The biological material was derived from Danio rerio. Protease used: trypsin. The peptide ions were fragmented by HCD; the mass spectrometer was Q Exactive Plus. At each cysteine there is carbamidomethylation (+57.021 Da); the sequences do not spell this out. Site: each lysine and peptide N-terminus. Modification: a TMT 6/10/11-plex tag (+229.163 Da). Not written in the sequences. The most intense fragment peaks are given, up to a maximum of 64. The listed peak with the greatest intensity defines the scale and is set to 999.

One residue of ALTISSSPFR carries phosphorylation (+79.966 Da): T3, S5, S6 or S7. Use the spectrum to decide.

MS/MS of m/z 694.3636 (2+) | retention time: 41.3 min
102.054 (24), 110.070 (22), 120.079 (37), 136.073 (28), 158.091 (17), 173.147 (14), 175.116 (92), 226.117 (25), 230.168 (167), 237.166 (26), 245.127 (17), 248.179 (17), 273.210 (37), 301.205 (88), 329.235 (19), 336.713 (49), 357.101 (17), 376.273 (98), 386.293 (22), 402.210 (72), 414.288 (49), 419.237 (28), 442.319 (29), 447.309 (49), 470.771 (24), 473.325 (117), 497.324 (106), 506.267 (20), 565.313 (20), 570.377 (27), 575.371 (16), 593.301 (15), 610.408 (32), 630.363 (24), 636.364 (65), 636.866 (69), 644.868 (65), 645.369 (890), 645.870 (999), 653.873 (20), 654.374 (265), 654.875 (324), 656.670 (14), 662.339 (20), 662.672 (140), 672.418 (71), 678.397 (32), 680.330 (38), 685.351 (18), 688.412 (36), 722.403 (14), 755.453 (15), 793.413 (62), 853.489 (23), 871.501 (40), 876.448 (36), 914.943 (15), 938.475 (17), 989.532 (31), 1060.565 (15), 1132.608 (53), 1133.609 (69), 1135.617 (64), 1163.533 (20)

The site of modification is T3; the peptide is ALT(+79.97)ISSSPFR. Placement on T3 fits y6 at 680.330 and y7 at 793.413; placement on S5 does not. With the modification on T3 there is a fit to y5 at 593.301, y6 at 680.330 and y7 at 793.413; with it on S6 there is not. Localization to T3 is in line with y4 at 506.267, y6 at 680.330 and y7 at 793.413; localization to S7 is not.

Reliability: 0.99
What each peak is: 120.079 (Imm-F), 158.091 (y1-NH3), 175.116 (y1), 230.168 (whole tag), 273.210 (a1), 301.205 (b1), 386.293 (a2), 402.210 (y3-NH3), 414.288 (b2), 419.237 (y3), 497.324 (b3-H3PO4), 506.267 (y4), 593.301 (y5), 610.408 (b4-H3PO4), 645.369 (prec-H3PO4^2+), 645.870 (prec-H3PO4^2+ M+1), 680.330 (y6), 685.351 (prec-H2O^2+), 793.413 (y7), 871.501 (b7-H3PO4), 876.448 (y8-H3PO4), 989.532 (y9-H3PO4)